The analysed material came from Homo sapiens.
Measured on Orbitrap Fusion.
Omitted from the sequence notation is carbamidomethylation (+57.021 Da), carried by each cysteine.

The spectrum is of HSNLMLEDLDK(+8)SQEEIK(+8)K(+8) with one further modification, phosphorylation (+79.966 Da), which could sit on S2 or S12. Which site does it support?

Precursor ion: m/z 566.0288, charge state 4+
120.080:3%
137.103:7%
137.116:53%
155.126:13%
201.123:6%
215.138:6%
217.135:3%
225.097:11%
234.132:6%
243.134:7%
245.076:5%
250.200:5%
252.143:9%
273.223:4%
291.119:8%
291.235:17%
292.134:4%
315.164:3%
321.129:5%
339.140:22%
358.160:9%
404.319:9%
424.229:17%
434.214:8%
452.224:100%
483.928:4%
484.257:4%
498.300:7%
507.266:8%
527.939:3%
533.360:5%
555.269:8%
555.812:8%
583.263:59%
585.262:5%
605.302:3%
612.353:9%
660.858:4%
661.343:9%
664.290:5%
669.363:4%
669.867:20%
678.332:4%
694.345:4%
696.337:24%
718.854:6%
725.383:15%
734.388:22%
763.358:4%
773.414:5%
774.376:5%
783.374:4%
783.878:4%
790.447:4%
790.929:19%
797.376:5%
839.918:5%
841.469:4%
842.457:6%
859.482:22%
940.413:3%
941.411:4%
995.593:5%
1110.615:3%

b3 at 339.140, b4 at 452.224 and b5 at 583.263 can be explained by S12 but not by S2. HSNLMLEDLDK(+8)S(ph)QEEIK(+8)K(+8), modified at S12.

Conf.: confident, 99%
Peak identities:
y1 +K(+8) 155.13
y2 +K(+8) 291.24
y3 +I 404.32
y4 +E 533.36
y10(2+) 661.34
y11(2+) +D 718.85
y12(2+) +E 783.37
y13(2+) +L 839.92
b2 +HS 225.10
b3 +N 339.14
b4 +L 452.22
b5 +M 583.26
b5(2+) 292.13
b8 +LED 940.41
y1-18 137.12
y2-18 273.22
y7-98 859.48
y8-98 995.59
y8-98(2+) 498.30
y9-98 1110.62
y9-98(2+) 555.81
y10-98(2+) 612.35
y11-98(2+) 669.87
y12-98(2+) 734.39
y12-18(2+) 774.38
y13-98(2+) 790.93
b3-18 321.13
b4-18 434.21
b6-18 678.33
a4 424.23
a5 555.27
int LE-28 215.14
int LE 243.13
int ED 245.08
int IK(+8) 250.20
int DK(+8) 252.14
int SNL 315.16
int LED 358.16
y12(2+)+i 783.88
b8+i 941.41